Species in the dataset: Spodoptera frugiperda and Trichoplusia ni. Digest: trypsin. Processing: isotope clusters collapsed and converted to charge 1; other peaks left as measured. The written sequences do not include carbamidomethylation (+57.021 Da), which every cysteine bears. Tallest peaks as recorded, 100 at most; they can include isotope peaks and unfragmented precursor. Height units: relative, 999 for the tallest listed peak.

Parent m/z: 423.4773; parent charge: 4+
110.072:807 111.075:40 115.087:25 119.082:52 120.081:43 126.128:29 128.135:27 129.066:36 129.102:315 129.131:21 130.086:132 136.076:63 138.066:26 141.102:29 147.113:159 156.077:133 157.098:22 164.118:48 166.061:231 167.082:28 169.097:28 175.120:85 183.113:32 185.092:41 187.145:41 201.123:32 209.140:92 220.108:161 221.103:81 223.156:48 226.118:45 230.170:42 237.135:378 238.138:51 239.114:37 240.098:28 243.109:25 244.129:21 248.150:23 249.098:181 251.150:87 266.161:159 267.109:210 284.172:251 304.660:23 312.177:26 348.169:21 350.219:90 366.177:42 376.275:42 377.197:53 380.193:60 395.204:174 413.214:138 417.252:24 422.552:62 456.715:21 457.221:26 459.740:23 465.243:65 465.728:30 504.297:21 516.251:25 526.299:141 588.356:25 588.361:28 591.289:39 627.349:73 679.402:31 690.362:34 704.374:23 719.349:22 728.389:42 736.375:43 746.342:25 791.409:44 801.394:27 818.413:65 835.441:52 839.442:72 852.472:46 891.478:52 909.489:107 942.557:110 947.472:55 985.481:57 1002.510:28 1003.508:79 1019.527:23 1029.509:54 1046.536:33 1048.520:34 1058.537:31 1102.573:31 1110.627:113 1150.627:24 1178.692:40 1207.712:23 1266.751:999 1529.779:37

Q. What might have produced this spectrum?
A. VHLDKNQQTTIEHK (confidence 99%)

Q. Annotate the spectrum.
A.
  110.072 imm(H)
  237.135 b2
  129.102 y1-18
  284.172 y2
  395.204 y3-18
  147.113 y1
  266.161 y2-18
  526.299 y4
  413.214 y3
  130.086 y1-17
  209.140 a2
  350.219 b3
  627.349 y5
  465.243 b4
  818.413 b7-17
  380.193 IEH internal
  835.441 b7
  238.138 b2 M+1
  728.389 y6
  366.177 HLD internal
  111.075 imm(H) M+1
  690.362 b6-17
  1046.536 b9-18
  704.374 b12(2+)

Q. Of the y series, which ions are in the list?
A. y1, y2, y3, y4, y5 and y6.